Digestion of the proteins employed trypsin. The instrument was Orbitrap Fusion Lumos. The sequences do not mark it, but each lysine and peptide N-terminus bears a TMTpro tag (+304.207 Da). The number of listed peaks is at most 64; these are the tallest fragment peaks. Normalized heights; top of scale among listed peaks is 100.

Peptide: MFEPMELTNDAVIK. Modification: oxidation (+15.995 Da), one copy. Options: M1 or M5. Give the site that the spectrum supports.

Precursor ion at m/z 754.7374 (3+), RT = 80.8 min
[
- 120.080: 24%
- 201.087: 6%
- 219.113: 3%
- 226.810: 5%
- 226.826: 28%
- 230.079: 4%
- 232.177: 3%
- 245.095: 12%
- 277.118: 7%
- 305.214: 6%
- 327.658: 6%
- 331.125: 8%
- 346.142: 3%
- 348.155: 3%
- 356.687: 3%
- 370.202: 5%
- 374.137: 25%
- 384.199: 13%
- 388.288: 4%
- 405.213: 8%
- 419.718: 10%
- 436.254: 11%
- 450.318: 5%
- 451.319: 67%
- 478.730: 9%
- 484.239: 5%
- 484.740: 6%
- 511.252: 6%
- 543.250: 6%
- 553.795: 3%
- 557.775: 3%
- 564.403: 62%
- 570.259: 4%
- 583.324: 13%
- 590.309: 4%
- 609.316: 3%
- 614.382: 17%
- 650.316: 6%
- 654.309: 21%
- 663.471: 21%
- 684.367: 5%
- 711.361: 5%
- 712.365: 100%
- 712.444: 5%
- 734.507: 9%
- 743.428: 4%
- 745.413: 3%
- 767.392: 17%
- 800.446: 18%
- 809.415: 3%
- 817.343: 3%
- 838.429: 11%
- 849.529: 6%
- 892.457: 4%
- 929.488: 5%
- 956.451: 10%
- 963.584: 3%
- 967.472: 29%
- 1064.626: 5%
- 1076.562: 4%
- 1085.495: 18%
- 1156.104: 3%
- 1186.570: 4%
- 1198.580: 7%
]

M5 carries the modification: MFEPM[Oxidation]ELTNDAVIK. The modification must be on M5, not on M1, to fit b1+ at 436.254, b2+ at 583.324 and b3+ at 712.365.

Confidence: 99%
Ion assignments: F immonium = 120.080, internal-ND = 230.079, internal-PM[Oxidation] = 245.095, internal-FE = 277.118, intact tag = 305.214, internal-TND = 331.125, internal-EPM[Oxidation] = 374.137, b1+ = 436.254, y1+ = 451.319, y2+ = 564.403, b2+ = 583.324, y3+ = 663.471, a3+ = 684.367, b3+ = 712.365, y4+ = 734.507, b4+ = 809.415, y5+ = 849.529, b5-CH4SO+ = 892.457, b5+ = 956.451, y6+ = 963.584, y7+ = 1064.626, b6+ = 1085.495, b7+ = 1198.580
Probable second peptide in the scan: SM[Oxidation]DLAEFAFEGEYK (3+), giving y2+ = 614.382, b3+ = 654.309, y3+ = 743.428, b4+ = 767.392, y4+ = 800.446, b5+ = 838.429, y5+ = 929.488, b6+ = 967.472, y6+ = 1076.562